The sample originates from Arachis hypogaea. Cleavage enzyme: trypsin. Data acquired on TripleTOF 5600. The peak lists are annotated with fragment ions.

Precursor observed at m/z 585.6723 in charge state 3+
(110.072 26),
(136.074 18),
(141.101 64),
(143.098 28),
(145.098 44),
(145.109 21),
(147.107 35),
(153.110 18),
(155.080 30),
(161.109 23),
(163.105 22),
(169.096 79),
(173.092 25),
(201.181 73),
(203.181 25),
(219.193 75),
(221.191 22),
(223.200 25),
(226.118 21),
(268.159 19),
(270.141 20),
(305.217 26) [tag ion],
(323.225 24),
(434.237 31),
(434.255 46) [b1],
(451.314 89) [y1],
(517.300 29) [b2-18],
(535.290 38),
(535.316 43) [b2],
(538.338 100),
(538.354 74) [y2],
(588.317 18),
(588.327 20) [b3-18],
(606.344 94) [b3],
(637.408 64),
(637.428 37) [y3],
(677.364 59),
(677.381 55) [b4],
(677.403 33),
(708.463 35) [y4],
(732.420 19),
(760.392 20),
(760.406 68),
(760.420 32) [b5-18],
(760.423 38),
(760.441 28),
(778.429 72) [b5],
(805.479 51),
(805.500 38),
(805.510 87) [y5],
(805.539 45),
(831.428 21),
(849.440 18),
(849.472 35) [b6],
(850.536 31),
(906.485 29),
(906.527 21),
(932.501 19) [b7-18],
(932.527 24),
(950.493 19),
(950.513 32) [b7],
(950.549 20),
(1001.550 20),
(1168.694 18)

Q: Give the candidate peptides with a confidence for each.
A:
1. (itraq8)-ETAATATPAVSK(itraq8): 0.99

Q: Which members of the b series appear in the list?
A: b1, b2, b3, b4, b5, b6 and b7.